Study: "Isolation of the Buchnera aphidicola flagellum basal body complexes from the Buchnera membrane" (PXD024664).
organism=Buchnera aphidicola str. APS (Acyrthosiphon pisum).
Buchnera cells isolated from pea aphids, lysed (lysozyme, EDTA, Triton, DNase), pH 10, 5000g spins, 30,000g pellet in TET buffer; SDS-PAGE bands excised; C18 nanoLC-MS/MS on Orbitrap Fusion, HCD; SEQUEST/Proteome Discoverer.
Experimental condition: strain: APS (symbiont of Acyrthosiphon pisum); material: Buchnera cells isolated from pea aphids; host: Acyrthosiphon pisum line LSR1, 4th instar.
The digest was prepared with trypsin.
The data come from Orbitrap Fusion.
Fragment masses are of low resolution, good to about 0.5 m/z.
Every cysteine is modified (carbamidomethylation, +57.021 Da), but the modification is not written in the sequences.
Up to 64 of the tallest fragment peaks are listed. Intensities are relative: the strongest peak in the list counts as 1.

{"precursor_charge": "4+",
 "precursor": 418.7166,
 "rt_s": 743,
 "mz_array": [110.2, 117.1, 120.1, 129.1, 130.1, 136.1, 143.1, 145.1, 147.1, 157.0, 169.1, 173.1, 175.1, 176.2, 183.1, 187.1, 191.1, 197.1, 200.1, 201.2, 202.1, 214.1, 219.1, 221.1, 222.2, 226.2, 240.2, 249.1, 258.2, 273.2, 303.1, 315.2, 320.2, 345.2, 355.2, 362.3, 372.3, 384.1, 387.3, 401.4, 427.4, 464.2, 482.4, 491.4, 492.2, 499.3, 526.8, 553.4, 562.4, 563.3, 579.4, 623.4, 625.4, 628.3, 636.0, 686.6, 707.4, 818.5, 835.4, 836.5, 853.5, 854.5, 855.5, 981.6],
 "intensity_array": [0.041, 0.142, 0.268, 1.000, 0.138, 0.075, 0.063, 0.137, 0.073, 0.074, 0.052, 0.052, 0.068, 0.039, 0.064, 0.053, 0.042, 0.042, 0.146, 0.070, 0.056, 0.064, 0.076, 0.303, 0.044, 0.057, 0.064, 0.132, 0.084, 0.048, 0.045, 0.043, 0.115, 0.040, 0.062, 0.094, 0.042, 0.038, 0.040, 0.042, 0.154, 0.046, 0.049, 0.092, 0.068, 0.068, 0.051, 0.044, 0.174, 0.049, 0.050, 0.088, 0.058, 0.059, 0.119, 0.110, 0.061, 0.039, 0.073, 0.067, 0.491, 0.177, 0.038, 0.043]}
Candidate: SGGVTFAAKPQEHSQK 99%
Molecular formula: C72H114N22O24 | Precursor mass error: -0.2 ppm | Share of listed intensity explained: 54% | Protein: Large ribosomal subunit protein uL4 (rplD, P57590) | Residues: 80-95
Interpreted peaks: y1-H2O = 129.1, y7 = 853.5, Imm-F = 120.1, y7 isotope = 854.5, y10^2+ = 562.4, y7^2+ = 427.4, a2 = 117.1, b2 = 145.1, y11^2+ = 636.0, y12^2+ = 686.6, y3 = 362.3, y8^2+ = 491.4, y2-NH3 = 258.2, y1 = 147.1, y7-H2O = 835.4, y4 = 499.3, y5 = 628.3, y9^2+ = 526.8, y8 = 981.6, Imm-H = 110.2